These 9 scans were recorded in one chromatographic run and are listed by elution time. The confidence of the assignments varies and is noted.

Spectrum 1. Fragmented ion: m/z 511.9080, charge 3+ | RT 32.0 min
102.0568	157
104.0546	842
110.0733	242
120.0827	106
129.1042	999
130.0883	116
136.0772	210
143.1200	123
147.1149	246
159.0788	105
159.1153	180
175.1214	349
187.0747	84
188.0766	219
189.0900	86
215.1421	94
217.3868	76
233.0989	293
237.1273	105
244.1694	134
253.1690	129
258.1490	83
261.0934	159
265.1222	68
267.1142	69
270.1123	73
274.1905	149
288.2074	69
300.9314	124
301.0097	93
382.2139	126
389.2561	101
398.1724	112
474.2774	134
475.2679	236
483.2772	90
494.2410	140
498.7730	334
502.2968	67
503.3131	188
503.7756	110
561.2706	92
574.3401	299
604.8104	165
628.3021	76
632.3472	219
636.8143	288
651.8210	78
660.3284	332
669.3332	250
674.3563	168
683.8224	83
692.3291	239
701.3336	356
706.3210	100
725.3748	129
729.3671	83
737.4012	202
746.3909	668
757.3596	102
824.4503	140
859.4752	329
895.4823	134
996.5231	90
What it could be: {"MEM[Oxidation]EHINENTIR selected as M+1": "99%"}
Peaks accounted for: 104.0546 imm. M; 746.3909 y6; 701.3336 y11²⁺; 175.1214 y1; 498.7730 y8²⁺; 859.4752 y7; 233.0989 a2; 636.8143 y10²⁺; 669.3332 y11-CH4SO²⁺; 110.0733 imm. H; 692.3291 y11-H2O²⁺; 632.3472 y5; 604.8104 y10-CH4SO²⁺; 261.0934 b2; 102.0568 imm. E; 494.2410 EHIN internal; 389.2561 y3; 729.3671 y6-NH3; 628.3021 y10-NH3²⁺; 288.2074 y2

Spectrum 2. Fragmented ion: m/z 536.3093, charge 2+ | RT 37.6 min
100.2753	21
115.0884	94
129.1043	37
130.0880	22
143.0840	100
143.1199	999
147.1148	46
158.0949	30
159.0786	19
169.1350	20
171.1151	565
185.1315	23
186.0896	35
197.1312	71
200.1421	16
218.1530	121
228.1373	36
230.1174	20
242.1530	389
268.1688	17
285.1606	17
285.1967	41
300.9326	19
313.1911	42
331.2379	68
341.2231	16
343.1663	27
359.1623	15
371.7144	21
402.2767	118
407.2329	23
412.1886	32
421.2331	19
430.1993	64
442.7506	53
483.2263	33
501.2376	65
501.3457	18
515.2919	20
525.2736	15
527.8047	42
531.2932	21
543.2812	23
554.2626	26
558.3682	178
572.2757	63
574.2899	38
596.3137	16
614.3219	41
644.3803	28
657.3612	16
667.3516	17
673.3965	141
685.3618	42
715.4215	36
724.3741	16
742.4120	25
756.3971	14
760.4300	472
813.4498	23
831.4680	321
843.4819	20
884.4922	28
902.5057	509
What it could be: {"INQAIENLR selected as M+1": "40%"}
Peaks accounted for: 228.1373 b2; 715.4215 y6; 158.0949 y1-NH3; 644.3803 y5; 531.2932 y4; 843.4819 y7; 200.1421 a2

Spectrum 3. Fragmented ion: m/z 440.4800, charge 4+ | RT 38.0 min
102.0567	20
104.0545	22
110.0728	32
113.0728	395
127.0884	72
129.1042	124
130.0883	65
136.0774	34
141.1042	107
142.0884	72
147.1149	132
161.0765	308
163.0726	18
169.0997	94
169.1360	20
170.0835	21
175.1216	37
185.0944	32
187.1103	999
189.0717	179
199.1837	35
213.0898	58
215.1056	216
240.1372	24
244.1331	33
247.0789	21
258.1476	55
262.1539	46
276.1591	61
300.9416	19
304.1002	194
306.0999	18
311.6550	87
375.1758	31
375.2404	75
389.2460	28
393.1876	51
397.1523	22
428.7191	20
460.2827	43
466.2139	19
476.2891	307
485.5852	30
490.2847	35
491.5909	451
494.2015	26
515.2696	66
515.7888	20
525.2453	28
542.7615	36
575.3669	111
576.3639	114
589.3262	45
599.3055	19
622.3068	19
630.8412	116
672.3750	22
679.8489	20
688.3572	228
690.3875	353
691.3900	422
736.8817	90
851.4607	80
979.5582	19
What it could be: {"DVAPDSGHKYVEALEK selected as M+1": "99%"}
Peaks accounted for: 187.1103 a2; 491.5909 y13³⁺; 688.3572 y12²⁺; 215.1056 b2; 147.1149 y1; 129.1042 y1-H2O; 630.8412 y11²⁺; 141.1042 AP-CO internal; 169.0997 AP internal; 736.8817 y13²⁺; 851.4607 y7; 515.2696 y14³⁺; 130.0883 y1-NH3; 276.1591 y2; 213.0898 PD internal; 258.1476 a3; 589.3262 y5; 460.2827 y4; 490.2847 y8²⁺; 136.0774 imm. Y; 110.0728 imm. H; 185.0944 PD-CO internal; 389.2460 y3; 397.1523 DSGH internal; 679.8489 y12-NH3²⁺; 102.0567 imm. E; 622.3068 PDSGHK internal; 979.5582 y8

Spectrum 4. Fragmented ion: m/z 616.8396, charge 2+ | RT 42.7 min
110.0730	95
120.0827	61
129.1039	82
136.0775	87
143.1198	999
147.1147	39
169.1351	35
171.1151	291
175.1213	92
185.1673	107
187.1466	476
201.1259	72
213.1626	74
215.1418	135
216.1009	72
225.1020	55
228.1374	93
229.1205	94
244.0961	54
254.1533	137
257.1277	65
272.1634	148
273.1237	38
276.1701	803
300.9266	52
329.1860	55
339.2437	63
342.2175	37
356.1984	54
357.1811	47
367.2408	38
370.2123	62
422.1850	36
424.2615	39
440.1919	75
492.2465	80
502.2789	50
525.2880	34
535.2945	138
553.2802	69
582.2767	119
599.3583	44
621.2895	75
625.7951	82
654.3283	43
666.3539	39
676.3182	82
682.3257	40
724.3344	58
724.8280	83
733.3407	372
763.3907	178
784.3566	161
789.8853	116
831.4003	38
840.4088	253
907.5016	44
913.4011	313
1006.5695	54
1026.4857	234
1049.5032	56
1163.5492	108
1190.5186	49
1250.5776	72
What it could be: {"LGGAAVPMPYQK selected as M+1": "70%"}
Peaks accounted for: 143.1198 a2; 171.1151 b2; 763.3907 y6; 535.2945 y4; 228.1374 b3; 136.0775 imm. Y; 129.1039 y1-H2O; 257.1277 GGAA internal; 370.2123 b5; 147.1147 y1; 342.2175 a5

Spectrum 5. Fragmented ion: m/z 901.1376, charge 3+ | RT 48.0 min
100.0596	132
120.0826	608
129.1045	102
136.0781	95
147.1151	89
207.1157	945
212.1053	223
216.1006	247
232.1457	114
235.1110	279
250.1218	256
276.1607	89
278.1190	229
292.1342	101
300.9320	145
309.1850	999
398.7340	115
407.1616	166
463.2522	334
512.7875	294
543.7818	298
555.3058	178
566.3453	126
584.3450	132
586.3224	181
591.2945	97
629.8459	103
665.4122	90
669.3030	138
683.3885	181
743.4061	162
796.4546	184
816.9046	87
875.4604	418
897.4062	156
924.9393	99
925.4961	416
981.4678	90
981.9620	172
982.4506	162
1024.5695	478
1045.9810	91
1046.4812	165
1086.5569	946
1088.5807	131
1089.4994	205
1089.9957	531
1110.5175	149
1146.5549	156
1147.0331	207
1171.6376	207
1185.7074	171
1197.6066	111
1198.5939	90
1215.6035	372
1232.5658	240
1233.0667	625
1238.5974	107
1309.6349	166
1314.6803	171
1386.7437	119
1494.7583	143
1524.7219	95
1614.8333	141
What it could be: {"RNNAVQIEVFSQVEPNPSTNTVEK selected as M+1": "90%"}
Peaks accounted for: 1086.5569 y10; 120.0826 imm. F; 1024.5695 b9; 875.4604 y8; 925.4961 b8; 1215.6035 y11; 463.2522 b8²⁺; 543.7818 y10²⁺; 512.7875 b9²⁺; 1171.6376 b10; 796.4546 b7; 586.3224 b10²⁺; 555.3058 b5; 1314.6803 y12; 743.4061 b13²⁺; 1614.8333 b14; 1386.7437 b12; 398.7340 b7²⁺; 629.8459 b11²⁺; 129.1045 y1-H2O; 147.1151 y1; 276.1607 y2

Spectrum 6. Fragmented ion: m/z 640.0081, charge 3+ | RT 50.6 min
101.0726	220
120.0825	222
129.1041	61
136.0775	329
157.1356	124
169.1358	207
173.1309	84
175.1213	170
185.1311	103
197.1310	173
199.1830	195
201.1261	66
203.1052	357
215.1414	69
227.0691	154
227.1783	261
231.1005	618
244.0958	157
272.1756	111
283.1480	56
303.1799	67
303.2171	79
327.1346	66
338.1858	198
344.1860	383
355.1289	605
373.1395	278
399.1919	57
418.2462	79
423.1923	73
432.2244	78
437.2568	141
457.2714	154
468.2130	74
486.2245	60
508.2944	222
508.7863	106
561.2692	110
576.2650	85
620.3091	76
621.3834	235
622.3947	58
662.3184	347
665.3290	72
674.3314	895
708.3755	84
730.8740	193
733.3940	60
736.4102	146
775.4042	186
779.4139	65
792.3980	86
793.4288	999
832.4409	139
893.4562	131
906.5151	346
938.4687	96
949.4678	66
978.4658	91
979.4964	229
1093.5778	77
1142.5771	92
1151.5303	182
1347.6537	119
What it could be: {"TELLIPVSDSELSDDRK selected as M+1": "99%"}
Peaks accounted for: 674.3314 y12²⁺; 231.1005 b2; 344.1860 b3; 203.1052 a2; 730.8740 y13²⁺; 1151.5303 y10; 457.2714 b4; 1347.6537 y12; 576.2650 y10²⁺; 418.2462 y3; 303.2171 y2; 620.3091 y5; 665.3290 y12-H2O²⁺; 949.4678 y8; 129.1041 y1-H2O; 733.3940 y6; 486.2245 PVSDS internal; 399.1919 PVSD internal

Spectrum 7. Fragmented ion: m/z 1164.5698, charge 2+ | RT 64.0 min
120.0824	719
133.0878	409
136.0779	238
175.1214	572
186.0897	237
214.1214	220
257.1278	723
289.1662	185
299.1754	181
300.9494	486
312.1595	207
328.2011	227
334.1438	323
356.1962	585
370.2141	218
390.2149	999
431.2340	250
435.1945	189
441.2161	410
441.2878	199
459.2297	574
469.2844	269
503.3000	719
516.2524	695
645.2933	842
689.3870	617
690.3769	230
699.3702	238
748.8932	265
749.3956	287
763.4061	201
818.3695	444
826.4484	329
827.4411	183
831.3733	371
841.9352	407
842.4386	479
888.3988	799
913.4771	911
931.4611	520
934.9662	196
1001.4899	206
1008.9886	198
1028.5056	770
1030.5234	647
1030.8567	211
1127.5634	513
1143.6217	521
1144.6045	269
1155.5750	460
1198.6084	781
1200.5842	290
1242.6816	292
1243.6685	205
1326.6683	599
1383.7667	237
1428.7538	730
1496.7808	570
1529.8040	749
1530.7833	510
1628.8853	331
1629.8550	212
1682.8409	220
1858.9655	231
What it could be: no confident match

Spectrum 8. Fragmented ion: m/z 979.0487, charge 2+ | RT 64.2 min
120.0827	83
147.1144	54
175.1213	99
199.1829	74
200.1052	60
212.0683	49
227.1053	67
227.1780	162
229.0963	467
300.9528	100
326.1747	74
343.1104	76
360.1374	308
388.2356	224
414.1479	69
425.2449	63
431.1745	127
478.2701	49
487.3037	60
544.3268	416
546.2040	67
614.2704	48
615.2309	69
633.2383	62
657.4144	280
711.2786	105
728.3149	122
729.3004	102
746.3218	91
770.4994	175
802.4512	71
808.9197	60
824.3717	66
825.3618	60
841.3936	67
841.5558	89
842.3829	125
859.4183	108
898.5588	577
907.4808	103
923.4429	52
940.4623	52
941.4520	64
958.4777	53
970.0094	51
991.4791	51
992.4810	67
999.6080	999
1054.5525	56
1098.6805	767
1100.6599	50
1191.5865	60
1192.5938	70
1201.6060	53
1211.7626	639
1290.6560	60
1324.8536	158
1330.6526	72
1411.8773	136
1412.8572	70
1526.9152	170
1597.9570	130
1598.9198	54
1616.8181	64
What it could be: {"NNMAN[Deamidated]SLLVTGAILGVNVR": "99%"}
Peaks accounted for: 999.6080 y10; 1098.6805 y11; 1211.7626 y12; 898.5588 y9; 229.0963 b2; 544.3268 y5; 360.1374 b3; 657.4144 y6; 388.2356 y3; 770.4994 y7; 1526.9152 y15; 227.1780 LL internal; 1324.8536 y13; 1411.8773 y14; 1597.9570 y16; 431.1745 b4; 842.3829 b8-NH3; 728.3149 b7-H2O; 859.4183 b8; 729.3004 b7-NH3; 175.1213 y1; 746.3218 b7; 343.1104 b3-NH3; 199.1829 LL-CO internal; 615.2309 b6-H2O; 414.1479 b4-NH3; 546.2040 b5; 841.3936 b8-H2O; 941.4520 b9-NH3; 633.2383 b6; 487.3037 y4; 958.4777 b9; 940.4623 b9-H2O; 212.0683 b2-NH3

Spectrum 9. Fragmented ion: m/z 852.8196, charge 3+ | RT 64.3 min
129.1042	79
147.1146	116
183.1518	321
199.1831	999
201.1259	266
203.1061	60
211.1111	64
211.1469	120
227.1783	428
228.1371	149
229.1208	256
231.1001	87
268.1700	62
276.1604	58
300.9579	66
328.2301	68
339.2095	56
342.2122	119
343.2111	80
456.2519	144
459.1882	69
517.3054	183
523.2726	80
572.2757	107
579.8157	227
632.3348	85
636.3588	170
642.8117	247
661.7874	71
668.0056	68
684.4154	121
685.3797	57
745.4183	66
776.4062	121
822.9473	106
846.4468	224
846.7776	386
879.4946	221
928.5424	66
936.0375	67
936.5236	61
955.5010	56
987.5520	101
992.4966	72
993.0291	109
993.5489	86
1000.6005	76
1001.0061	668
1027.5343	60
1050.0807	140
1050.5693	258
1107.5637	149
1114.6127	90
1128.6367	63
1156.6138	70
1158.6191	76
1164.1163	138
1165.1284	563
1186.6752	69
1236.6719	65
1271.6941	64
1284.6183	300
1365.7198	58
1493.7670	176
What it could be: {"IITENNIITEDIAKEIIDAGIEK selected as M+1": "90%"}
Peaks accounted for: 199.1831 a2; 1165.1284 y21²⁺; 227.1783 b2; 201.1259 DI-CO internal; 229.1208 DI internal; 879.4946 y16²⁺; 517.3054 y5; 228.1371 NI internal; 1050.0807 y19²⁺; 147.1146 y1; 822.9473 y15²⁺; 987.5520 y9; 1114.6127 y20²⁺; 231.1001 TE internal; 632.3348 y6; 129.1042 y1-H2O; 1156.6138 y21-NH3²⁺; 459.1882 TENN internal; 1186.6752 y11; 328.2301 b3; 936.0375 y17²⁺; 745.4183 y7; 203.1061 TE-CO internal; 276.1604 y2

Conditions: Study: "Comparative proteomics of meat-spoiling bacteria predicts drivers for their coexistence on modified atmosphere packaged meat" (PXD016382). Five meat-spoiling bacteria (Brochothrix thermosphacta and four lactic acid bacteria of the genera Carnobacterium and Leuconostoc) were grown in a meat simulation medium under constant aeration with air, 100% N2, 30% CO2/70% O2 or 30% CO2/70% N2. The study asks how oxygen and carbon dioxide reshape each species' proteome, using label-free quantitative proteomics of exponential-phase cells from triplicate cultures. Conditions of this sample: material: bacterial cells; medium: meat simulation medium; time: exponential growth phase. Digestion: trypsin. Instrument: Q Exactive HF-X; fragmentation: HCD.